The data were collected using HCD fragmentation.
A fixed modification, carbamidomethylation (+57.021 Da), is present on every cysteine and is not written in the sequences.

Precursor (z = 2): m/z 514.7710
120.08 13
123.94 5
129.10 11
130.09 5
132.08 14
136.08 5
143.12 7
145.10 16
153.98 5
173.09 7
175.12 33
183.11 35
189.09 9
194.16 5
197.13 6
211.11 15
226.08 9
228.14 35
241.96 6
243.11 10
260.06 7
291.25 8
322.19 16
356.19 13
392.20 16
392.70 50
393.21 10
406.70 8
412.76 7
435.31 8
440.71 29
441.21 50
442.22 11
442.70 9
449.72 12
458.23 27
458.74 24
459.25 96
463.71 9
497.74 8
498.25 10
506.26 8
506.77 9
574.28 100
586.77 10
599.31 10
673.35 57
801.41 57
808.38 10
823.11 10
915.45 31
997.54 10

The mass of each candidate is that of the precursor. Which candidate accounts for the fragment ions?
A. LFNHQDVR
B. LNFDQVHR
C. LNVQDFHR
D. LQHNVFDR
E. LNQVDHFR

LNQVDHFR, candidate E. The number of matched b and y ions is 3 for A, 5 for B, 7 for C, 3 for D and 10 for E.

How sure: 0.99
Ions assigned:
| m/z | ion |
|---|---|
| 574.28 | y4 |
| 459.25 | y3 |
| 673.35 | y5 |
| 801.41 | y6 |
| 392.70 | y6-17^2 |
| 228.14 | b2 |
| 175.12 | y1 |
| 915.45 | y7 |
| 458.23 | y7^2 |
| 392.20 | y6-18^2 |
| 322.19 | y2 |
| 211.11 | b2-17 |
| 120.08 | imm(F) |
| 356.19 | b3 |
| 449.72 | y7-17^2 |
| 442.22 | y3-17 |
| 243.11 | internal-NQ |
| 506.26 | parent-17^2 |